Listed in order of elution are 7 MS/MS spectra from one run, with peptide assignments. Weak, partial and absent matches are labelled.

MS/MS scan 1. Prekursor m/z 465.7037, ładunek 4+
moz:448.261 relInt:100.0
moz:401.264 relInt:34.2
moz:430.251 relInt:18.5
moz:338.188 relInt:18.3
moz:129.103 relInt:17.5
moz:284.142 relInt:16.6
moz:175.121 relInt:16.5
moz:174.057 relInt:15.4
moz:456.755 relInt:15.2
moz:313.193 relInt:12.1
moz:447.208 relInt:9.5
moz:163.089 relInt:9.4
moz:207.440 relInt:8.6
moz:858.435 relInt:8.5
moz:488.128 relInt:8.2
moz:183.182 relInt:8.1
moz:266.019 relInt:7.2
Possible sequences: no reliable match
Neutral mass: 1858.786 Da

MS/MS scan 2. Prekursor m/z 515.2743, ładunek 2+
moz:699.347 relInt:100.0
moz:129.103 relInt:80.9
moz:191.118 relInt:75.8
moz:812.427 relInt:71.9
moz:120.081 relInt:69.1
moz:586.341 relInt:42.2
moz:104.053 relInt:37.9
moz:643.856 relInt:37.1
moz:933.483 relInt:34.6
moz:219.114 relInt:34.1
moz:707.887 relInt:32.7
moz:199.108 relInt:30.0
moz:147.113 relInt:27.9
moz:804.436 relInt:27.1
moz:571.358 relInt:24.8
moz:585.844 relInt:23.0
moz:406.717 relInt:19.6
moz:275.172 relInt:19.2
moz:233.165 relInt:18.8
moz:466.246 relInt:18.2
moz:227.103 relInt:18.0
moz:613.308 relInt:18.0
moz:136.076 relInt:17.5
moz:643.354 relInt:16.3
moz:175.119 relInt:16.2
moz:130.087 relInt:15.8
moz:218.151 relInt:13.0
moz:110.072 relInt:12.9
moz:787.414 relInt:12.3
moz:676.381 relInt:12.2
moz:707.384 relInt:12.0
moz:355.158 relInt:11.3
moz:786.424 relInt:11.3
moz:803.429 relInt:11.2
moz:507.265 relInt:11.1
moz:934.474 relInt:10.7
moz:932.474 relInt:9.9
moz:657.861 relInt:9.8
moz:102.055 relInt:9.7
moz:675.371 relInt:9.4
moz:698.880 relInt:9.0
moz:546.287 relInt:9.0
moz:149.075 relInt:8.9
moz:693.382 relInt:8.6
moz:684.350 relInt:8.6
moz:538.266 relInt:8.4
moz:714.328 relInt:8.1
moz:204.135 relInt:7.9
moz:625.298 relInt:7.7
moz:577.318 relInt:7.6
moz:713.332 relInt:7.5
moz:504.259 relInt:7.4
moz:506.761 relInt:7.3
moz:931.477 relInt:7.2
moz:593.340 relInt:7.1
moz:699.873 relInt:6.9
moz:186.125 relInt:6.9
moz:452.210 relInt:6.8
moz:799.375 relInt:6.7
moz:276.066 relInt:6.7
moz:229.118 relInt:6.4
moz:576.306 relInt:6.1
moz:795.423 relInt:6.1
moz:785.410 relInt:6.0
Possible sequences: no reliable match
Neutral mass: 1028.534 Da

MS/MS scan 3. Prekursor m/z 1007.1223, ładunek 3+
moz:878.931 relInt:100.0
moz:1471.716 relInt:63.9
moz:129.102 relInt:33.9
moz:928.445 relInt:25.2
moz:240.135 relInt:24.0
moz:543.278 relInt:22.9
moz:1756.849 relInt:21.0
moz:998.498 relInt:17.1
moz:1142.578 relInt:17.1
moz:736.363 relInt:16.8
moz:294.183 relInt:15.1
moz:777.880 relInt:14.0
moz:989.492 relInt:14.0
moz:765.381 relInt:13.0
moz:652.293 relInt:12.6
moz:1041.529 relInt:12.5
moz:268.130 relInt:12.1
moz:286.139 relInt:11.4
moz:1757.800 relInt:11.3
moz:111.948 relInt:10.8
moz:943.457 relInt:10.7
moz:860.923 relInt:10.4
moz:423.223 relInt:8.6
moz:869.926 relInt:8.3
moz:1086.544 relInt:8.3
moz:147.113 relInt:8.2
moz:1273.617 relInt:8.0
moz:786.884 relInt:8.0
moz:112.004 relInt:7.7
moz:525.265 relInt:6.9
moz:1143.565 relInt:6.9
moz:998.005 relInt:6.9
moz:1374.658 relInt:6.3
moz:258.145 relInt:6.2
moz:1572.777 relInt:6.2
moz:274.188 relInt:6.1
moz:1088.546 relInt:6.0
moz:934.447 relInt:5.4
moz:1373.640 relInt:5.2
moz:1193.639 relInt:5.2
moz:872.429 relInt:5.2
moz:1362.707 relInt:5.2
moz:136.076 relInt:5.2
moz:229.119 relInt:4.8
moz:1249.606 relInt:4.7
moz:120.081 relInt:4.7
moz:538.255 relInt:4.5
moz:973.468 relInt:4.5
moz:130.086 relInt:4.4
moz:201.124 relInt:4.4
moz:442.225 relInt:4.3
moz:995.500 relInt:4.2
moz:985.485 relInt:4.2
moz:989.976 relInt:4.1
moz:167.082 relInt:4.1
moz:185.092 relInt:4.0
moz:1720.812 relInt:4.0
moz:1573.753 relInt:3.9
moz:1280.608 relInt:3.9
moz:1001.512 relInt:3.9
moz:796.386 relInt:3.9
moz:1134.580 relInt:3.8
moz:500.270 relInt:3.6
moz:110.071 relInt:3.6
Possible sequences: no reliable match
Neutral mass: 3018.345 Da
Several fragments fit a peptide of similar m/z: KEPSTPTMTIYLNDEFK/2 at m/z 1007.50, with y1+ 147.11, b2+ 258.15, y2+ 294.18, y3+ 423.22, b5+ 543.28, y5+ 652.29, y6+ 765.38, y7+ 928.45, b9+ 973.47, y8+ 1041.53, b10+ 1086.54, y9+ 1142.58, b11+ 1249.61, y10+ 1273.62, y11+ 1374.66, y12+ 1471.72, b15+ 1720.81, y15+ 1756.85

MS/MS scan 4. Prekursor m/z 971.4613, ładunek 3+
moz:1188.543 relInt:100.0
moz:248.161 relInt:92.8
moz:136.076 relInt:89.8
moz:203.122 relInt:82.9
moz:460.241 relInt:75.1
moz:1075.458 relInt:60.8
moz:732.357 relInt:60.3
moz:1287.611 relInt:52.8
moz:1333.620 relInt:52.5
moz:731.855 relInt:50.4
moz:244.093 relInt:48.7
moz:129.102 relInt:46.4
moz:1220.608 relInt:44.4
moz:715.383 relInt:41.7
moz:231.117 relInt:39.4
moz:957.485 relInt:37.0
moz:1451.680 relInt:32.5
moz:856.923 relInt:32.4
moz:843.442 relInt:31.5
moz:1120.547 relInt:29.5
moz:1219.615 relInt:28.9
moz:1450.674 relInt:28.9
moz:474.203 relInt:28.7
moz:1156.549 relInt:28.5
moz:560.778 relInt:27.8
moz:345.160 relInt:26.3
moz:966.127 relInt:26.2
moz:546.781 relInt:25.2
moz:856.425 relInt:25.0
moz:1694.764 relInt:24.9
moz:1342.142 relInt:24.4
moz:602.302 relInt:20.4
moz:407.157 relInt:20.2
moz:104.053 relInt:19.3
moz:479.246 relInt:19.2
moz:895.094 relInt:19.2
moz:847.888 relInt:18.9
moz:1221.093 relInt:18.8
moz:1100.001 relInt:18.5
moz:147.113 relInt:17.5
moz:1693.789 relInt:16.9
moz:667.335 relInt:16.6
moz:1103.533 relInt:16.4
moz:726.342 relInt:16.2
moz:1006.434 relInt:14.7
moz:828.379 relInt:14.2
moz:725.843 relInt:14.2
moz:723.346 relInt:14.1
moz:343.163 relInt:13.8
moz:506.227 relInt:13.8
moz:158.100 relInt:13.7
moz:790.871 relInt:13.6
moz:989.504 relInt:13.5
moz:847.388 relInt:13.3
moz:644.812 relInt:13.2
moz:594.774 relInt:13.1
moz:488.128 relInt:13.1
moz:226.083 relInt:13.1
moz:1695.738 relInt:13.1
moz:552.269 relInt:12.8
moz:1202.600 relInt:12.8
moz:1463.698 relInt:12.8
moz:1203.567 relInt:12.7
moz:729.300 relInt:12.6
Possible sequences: unassigned
Neutral mass: 2911.362 Da

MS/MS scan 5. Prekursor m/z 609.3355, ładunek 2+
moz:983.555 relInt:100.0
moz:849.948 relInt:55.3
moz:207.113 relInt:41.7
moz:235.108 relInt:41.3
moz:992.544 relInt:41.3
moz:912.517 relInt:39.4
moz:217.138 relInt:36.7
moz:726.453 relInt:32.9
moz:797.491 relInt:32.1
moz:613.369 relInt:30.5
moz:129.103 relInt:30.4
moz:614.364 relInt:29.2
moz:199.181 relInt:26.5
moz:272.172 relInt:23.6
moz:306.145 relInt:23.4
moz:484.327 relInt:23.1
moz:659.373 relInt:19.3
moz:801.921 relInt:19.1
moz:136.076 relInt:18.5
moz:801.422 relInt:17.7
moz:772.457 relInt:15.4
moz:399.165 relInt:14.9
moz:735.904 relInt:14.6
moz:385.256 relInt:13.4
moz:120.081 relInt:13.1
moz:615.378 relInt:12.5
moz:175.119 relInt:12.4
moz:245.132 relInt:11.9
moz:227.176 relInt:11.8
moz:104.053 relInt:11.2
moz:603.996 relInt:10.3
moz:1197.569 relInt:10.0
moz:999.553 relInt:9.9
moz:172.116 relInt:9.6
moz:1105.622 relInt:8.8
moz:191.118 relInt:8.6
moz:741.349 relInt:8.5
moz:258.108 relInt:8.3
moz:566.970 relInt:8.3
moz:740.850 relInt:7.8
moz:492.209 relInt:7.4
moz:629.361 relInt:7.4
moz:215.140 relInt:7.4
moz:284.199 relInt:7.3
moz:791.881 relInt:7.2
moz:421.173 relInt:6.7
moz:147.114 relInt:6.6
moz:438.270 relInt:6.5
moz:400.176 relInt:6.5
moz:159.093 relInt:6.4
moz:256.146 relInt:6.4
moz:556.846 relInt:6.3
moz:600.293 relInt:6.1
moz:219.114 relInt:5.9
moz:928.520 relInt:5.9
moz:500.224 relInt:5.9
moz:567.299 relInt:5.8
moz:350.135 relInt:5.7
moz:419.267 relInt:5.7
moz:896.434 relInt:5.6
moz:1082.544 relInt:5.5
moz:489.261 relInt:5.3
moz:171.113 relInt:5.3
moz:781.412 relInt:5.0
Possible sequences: no confident match
Neutral mass: 1216.656 Da

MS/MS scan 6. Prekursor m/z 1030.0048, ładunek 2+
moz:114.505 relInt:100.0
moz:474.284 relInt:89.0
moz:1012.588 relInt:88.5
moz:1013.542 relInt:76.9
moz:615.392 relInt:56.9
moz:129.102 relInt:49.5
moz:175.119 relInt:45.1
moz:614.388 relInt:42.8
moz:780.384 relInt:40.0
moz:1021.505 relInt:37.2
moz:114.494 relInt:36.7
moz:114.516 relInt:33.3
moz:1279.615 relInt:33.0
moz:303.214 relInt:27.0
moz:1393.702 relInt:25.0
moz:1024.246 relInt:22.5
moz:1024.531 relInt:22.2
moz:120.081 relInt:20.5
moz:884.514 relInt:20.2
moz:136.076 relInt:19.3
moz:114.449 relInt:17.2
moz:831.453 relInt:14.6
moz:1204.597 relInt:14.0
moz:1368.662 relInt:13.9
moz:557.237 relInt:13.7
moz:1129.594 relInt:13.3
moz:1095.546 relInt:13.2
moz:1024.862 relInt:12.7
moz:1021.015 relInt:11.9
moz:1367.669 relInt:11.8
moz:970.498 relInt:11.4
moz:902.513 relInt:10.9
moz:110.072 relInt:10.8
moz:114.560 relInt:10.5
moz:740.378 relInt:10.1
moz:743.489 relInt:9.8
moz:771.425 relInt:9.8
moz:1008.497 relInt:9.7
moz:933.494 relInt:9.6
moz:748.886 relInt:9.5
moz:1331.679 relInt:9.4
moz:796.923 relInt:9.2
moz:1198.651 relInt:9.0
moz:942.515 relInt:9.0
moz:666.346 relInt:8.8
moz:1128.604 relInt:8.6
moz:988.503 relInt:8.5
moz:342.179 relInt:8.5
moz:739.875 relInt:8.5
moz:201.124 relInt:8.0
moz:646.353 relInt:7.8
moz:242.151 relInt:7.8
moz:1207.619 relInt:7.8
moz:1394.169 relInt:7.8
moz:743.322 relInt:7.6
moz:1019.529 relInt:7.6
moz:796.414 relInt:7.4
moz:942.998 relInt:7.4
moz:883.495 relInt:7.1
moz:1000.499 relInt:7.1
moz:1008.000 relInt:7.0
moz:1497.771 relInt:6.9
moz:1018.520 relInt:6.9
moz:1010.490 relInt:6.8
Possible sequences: no peptide assigned
Neutral mass: 2057.995 Da

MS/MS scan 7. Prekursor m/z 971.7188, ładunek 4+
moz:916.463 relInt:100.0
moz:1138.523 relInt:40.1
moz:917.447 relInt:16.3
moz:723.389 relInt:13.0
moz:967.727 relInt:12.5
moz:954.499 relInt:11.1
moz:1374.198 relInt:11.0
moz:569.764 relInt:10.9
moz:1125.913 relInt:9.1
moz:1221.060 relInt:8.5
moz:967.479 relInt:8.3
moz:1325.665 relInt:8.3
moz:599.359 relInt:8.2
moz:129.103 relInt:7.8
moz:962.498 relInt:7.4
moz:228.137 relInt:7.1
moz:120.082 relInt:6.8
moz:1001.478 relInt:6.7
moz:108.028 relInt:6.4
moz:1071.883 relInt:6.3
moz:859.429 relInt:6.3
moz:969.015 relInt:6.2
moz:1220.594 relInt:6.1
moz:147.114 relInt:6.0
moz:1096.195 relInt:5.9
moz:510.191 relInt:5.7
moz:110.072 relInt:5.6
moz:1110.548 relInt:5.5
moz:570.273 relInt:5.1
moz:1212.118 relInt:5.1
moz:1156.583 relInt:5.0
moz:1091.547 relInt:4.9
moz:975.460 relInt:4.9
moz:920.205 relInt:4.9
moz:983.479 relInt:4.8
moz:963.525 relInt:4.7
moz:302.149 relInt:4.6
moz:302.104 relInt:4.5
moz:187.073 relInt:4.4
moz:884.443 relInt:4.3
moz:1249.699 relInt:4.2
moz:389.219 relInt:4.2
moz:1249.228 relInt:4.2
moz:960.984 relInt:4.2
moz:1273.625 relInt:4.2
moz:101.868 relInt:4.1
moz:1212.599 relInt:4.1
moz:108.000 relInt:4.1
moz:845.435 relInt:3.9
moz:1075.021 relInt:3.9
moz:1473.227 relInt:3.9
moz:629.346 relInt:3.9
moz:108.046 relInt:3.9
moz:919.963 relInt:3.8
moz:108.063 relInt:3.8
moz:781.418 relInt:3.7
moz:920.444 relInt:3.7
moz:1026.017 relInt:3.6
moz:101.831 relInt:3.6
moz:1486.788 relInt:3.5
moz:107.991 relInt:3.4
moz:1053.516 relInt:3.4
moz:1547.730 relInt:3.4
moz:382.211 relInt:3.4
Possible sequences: not identified
Neutral mass: 3882.846 Da

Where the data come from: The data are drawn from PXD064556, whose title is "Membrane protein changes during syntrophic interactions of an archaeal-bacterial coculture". The study covers Nitratidesulfovibrio vulgaris str. Hildenborough and Methanococcus maripaludis S2. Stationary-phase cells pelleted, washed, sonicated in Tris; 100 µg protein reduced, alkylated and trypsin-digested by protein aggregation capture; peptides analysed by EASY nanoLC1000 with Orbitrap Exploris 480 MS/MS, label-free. Recorded for this sample: treatment: monoculture; material: whole cells; medium: CCMA medium, anaerobic, 37 °C; time: stationary phase. The protease here was trypsin. The measurements used Orbitrap Exploris 480 as the mass spectrometer and HCD for fragmentation.